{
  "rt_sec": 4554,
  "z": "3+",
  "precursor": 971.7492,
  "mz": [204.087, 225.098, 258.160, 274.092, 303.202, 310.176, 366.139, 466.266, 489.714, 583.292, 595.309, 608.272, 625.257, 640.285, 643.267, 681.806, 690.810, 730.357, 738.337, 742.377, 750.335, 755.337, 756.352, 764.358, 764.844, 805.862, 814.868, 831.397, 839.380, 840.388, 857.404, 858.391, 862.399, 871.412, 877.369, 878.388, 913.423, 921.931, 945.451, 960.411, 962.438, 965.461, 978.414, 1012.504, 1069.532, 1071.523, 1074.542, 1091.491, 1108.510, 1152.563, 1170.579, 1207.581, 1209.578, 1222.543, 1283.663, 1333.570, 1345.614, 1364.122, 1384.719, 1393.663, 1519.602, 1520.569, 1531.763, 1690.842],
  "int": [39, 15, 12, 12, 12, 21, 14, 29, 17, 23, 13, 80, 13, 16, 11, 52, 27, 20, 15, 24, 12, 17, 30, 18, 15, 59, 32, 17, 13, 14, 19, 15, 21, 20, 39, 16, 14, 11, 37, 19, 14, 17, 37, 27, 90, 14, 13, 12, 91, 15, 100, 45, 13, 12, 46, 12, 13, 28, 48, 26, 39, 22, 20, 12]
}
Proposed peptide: SHSTQ[+0.9840]TLTC[+57.0215]N[+0.9840]SDGEWVYNTFC[+57.0215]IYK (favoured, 75%); else SHSTQ[+0.9840]TLTC[+57.0215]NSDGEWVYNTFC[+57.0215]IYK isolated at M+1 (outside chance, 20%)
A deamidated peptide is hard to tell from a heavier isotope of the unmodified one.
Protein match: C4b-binding protein alpha chain (C4BPA, P04003)
Residues: 88-111
Observed mass: 2912.226 Da
Annotation (top candidate): 1108.510 y8, 1207.581 y9, 945.451 y7, 756.352 b7, 1393.663 y10, 583.292 y4, 1520.569 b14, 310.176 y2, 730.357 y5, 857.404 b8, 831.397 y6, 225.098 b2, 738.337 b7-H2O, 840.388 b8-H2O+i, 839.380 b8-H2O, 625.257 b6-H2O, 1091.491 y8-NH3, 643.267 b6

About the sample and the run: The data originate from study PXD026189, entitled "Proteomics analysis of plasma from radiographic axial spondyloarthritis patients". The sample was prepared from Homo sapiens. Digest: trypsin. The peptides were measured on Q Exactive HF.